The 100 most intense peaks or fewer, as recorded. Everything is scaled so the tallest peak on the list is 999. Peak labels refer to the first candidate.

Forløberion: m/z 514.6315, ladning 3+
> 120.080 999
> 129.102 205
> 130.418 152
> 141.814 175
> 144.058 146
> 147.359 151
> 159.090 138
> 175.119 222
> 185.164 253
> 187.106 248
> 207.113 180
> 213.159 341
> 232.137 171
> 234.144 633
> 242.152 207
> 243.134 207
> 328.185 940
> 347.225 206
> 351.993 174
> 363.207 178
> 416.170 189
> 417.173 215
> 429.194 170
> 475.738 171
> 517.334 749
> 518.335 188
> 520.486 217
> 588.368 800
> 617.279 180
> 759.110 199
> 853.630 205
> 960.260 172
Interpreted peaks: 234.144 = y_2 +SK; 347.225 = y_3 +L; 517.334 = y_5 +GI; 588.368 = y_6 +A; 213.159 = b_2 +VL; 328.185 = b_3 +D; 129.102 = y_1-18; 185.164 = a_2; 243.134 = int LE; 429.194 = int LEAD; 518.335 = y_5+i
Best candidate: VLDVLEADVAGILSK (90%)
Chemical formula: C69H120N16O23 | Explained intensity: 50% | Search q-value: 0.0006 | Protein match: Uncharacterized protein (PHATRDRAFT_42758, B7FPF6) | Protein's organism: Phaeodactylum tricornutum | Neutral mass: 1540.873 Da | Order not fixed by the main ion series: V1-L2, V4-V9, G11-I12, S14-K15

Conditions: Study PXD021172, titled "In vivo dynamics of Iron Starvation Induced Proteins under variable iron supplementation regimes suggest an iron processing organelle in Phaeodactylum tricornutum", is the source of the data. The sample is from Phaeodactylum tricornutum. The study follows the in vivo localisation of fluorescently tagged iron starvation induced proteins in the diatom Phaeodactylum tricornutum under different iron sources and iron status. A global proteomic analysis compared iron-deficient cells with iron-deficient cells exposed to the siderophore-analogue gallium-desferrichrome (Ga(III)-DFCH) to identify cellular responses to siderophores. The sample: material: cells. Digestion was done with trypsin. Recorded on Q Exactive Plus.